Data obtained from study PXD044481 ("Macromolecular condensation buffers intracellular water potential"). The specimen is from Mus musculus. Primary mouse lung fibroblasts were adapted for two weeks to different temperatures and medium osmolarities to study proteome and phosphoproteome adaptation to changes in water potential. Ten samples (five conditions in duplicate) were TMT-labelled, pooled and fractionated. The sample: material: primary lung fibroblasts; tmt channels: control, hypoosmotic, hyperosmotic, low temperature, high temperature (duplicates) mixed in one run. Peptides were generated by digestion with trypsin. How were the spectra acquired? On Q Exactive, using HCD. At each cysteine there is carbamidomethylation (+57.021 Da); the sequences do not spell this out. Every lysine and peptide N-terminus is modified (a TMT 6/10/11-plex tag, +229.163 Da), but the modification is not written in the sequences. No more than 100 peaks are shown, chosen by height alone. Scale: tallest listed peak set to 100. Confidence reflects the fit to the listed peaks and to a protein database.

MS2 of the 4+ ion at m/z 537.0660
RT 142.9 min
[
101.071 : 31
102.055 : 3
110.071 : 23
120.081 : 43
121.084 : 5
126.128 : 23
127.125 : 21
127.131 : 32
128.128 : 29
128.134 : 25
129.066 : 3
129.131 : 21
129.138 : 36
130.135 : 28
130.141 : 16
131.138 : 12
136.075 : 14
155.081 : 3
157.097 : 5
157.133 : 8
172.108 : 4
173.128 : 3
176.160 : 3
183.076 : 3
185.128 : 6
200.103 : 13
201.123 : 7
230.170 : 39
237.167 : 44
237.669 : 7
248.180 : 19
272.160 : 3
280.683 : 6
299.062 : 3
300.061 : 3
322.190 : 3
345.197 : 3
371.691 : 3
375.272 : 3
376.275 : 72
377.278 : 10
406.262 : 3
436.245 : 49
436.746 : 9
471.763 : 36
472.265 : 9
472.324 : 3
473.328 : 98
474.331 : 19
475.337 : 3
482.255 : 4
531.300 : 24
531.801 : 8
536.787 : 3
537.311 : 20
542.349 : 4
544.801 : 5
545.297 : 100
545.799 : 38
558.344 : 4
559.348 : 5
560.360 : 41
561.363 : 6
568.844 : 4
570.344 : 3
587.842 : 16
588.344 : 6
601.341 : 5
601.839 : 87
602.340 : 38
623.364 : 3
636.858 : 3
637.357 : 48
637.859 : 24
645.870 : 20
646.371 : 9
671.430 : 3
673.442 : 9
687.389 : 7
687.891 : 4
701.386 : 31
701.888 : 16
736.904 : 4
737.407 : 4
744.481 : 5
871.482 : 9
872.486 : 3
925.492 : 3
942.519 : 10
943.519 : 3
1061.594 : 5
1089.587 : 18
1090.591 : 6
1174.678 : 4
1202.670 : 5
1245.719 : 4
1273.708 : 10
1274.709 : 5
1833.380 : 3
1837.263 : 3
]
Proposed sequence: RQELDAFLAQALSPK
Certainty: high, 99%
Lower-ranked matches: none
Calculated mass: 2144.2359 Da
Intensity explained: 84%
Bond coverage: 11 of 14
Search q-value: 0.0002
Protein: Constitutive coactivator of PPAR-gamma-like protein 1 (FAM120A, Q6A0A9)
Taxon: Mus musculus
Residues the ladder does not order: R1-E3, L4-D5
Matched peaks: 376.275 y1+ | 473.328 y2+ | 237.167 y2++ | 560.360 y3+ | 280.683 y3++ | 673.442 y4+ | 744.481 y5+ | 322.190 b3++ | 871.482 b5+ | 436.245 b5++ | 942.519 b6+ | 471.763 b6++ | 1089.587 b7+ | 545.297 b7++ | 1202.670 b8+ | 601.839 b8++ | 1273.708 b9+ | 637.357 b9++ | 701.386 b10++ | 736.904 b11++ | 542.349 y3-H2O+ | 925.492 b6-NH3+ | 1061.594 a7+ | 1174.678 a8+ | 1245.719 a9+ | 157.133 internal LA-CO | 172.108 internal AQ-CO | 173.128 internal LS-CO | 185.128 internal LA | 200.103 internal AQ | 201.123 internal LS | 272.160 internal ALS | 101.071 Q immonium | 102.055 E immonium | 120.081 F immonium | 230.170 whole tag | 126.128 tag reporter | 127.125 tag reporter | 127.131 tag reporter | 128.128 tag reporter | 128.134 tag reporter | 129.131 tag reporter | 129.138 tag reporter | 130.135 tag reporter | 130.141 tag reporter | 131.138 tag reporter | 121.084 F immonium isotope | 237.669 y2++ isotope | 377.278 y1+ isotope | 436.746 b5++ isotope | 472.265 b6++ isotope | 474.331 y2+ isotope | 475.337 y2+ 2nd isotope | 545.799 b7++ isotope | 561.363 y3+ isotope | 602.340 b8++ isotope | 637.859 b9++ isotope | 701.888 b10++ isotope | 737.407 b11++ isotope | 872.486 b5+ isotope | 943.519 b6+ isotope | 1090.591 b7+ isotope | 1274.709 b9+ isotope